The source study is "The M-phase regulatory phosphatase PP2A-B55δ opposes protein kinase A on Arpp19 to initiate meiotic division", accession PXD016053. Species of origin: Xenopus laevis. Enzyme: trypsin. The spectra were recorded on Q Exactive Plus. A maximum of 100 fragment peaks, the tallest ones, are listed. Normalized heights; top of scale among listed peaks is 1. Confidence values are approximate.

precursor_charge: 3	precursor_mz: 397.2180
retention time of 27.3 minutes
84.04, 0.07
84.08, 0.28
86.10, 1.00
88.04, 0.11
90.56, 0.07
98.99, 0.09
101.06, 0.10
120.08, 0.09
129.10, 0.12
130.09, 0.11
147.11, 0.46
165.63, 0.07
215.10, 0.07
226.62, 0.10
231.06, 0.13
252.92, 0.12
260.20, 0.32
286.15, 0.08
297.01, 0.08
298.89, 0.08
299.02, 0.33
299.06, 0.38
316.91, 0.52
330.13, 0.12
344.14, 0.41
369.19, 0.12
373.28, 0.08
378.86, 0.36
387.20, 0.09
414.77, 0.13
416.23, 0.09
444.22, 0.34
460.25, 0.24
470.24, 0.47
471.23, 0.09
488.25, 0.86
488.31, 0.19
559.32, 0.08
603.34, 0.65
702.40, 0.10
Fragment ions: immonium E-18 at 84.04 | immonium K-17 at 84.08 | immonium L/I at 86.10 | immonium D at 88.04 | y1-18 at 129.10 | y1-17 at 130.09 | y1 at 147.11 | internal VD at 215.10 | internal DD at 231.06 | y2 at 260.20 | b2 at 286.15 | internal VDD at 330.13 | internal DDL at 344.14 | b3-18 at 369.19 | y3 at 373.28 | b3 at 387.20 | a4 at 460.25 | b4-18 at 470.24 | b4 at 488.25 | y4 at 488.31 | y5 at 603.34 | y6 at 702.40
Candidate: RETTVDDLIK
Reliability: 99%
Modified residues: none
Elemental formula: C50H88N14O19
Monoisotopic mass: 1188.6350 Da
Explained intensity: 66%
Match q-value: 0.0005
Protein: DNA damage-binding protein 1 (ddb1, Q6P6Z0)
Position in protein: 1122-1131
Species: Xenopus laevis
Measured neutral mass: 1188.632 Da